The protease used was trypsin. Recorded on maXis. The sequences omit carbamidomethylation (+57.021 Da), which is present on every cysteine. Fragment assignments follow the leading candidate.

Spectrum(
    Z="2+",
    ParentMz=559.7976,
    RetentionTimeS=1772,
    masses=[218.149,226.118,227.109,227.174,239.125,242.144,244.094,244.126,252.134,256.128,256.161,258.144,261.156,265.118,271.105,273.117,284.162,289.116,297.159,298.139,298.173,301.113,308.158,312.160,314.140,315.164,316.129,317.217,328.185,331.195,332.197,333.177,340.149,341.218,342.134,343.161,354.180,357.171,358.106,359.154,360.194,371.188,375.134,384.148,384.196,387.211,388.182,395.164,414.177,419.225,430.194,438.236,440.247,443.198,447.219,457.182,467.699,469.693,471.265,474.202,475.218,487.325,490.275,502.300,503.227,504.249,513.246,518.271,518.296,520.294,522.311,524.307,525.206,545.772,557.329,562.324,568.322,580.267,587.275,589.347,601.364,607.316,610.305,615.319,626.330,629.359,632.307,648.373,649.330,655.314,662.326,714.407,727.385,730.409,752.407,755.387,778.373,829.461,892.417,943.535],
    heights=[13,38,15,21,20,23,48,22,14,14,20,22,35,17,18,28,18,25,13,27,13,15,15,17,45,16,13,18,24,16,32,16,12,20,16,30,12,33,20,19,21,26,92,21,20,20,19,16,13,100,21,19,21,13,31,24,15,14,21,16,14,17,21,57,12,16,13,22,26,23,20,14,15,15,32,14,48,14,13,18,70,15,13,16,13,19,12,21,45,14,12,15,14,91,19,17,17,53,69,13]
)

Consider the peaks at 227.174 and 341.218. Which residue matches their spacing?
The two peaks differ by 114.044; this matches asparagine (N), residue mass 114.043.

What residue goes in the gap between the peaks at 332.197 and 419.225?
The gap equals 87.028 and corresponds to serine (S), which has a residue mass of 87.032.

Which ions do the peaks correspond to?
ion	m/z
y2	261.156
y3	332.197
y4	419.225
y5	518.296
y6	649.330
y7	778.373
y8	892.417
b2	227.174
b3	341.218
y2-NH3	244.126
y3-NH3	315.164
y6-NH3	632.307

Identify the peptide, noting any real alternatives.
{"LINEMVSANK": "99%"}
Probably co-isolated: SSNVEVIVDR, charge 2, m/z 559.30; its peaks: b3 289.116, b4 388.182, y4 502.300, y5 601.364, y6 730.409